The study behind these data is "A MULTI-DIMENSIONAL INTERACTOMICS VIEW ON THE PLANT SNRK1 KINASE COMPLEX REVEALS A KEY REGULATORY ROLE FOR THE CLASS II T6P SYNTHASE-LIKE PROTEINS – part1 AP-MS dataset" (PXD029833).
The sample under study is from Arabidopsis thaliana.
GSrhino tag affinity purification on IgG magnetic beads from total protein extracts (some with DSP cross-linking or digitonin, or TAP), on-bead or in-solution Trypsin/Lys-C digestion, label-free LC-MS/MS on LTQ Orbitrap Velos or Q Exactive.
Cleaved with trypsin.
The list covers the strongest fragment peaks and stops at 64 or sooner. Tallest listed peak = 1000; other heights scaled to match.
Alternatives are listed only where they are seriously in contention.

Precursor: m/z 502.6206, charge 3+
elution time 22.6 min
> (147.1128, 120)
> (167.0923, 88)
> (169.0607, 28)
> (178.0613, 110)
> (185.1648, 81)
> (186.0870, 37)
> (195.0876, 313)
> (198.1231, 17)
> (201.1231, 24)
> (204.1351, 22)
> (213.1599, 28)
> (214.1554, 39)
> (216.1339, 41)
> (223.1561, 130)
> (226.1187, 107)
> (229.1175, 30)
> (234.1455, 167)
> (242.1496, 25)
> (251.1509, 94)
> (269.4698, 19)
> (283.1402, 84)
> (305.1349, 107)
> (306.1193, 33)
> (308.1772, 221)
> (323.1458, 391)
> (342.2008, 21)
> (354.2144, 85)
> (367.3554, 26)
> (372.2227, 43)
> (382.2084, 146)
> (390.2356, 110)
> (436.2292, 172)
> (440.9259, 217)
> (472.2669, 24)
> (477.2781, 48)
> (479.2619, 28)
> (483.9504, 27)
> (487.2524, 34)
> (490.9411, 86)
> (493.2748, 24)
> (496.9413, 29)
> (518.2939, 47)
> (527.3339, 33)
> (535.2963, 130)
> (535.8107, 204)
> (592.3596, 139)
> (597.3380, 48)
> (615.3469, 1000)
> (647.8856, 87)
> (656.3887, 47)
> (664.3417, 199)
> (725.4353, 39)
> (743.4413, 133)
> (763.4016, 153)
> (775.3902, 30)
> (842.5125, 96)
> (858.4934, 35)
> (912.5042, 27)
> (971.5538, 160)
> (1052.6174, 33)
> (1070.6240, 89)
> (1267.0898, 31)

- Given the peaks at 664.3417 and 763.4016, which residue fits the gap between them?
  gap=99.0599; residue=valine (V); residue mass=99.0684

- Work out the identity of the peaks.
  147.1128 y1; 234.1455 y2; 390.2356 y4; 518.2939 y5; 615.3469 y6; 308.1772 y6 2+; 743.4413 y7; 372.2227 y7 2+; 842.5125 y8; 971.5538 y9; 1070.6240 y10; 535.8107 y10 2+; 592.3596 y11 2+; 656.3887 y12 2+; 195.0876 b2; 323.1458 b3; 436.2292 b4; 535.2963 b5; 664.3417 b6; 763.4016 b7; 382.2084 b7 2+; 216.1339 y2-H2O; 597.3380 y6-H2O; 725.4353 y7-H2O; 477.2781 y9-H2O 2+; 1052.6174 y10-H2O; 305.1349 b3-H2O; 306.1193 b3-NH3; 167.0923 a2; 496.9413 prec-NH3 3+; 185.1648 int. IV-CO; 186.0870 int. QG; 198.1231 int. PQ-CO; 201.1231 int. VE-CO; 213.1599 int. IV; 214.1554 int. QI-CO; 226.1187 int. PQ; 229.1175 int. VE; 242.1496 int. QI; 283.1402 int. PQG; 342.2008 int. IVE; 354.2144 int. KPQ

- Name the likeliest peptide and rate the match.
  GHQIVEVKPQGVSK (0.95)

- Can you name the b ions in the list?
  b2, b3, b4, b5, b6 and b7.